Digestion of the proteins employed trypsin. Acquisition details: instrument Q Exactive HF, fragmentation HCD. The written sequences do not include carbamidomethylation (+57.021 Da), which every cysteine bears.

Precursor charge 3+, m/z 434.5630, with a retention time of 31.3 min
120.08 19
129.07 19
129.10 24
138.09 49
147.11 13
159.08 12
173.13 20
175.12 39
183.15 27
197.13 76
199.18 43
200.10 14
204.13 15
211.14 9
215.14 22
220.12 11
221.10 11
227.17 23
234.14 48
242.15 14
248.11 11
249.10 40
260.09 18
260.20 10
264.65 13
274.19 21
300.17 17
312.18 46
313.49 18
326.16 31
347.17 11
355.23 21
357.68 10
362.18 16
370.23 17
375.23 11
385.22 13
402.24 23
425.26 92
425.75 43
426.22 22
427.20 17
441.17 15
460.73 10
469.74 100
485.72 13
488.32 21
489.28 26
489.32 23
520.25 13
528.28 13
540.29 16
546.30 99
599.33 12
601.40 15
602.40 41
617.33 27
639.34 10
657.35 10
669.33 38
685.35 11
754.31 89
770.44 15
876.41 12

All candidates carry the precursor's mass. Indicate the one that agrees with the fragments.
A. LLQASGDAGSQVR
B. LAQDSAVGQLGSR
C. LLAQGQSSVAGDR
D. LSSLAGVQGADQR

LLQASGDAGSQVR (A).

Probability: 99%
Peak annotations: 175.12 y1 | 199.18 a2 | 227.17 b2 | 260.09 internal SGD | 264.65 y5-H2O^2 | 274.19 y2 | 300.17 y6-H2O^2 | 355.23 b3 | 357.68 y7-H2O^2 | 385.22 y3-NH3 | 402.24 y3 | 489.28 y4 | 528.28 y5-H2O | 546.30 y5 | 599.33 y6-H2O | 617.33 y6 | 657.35 a7 | 685.35 b7 | 876.41 y9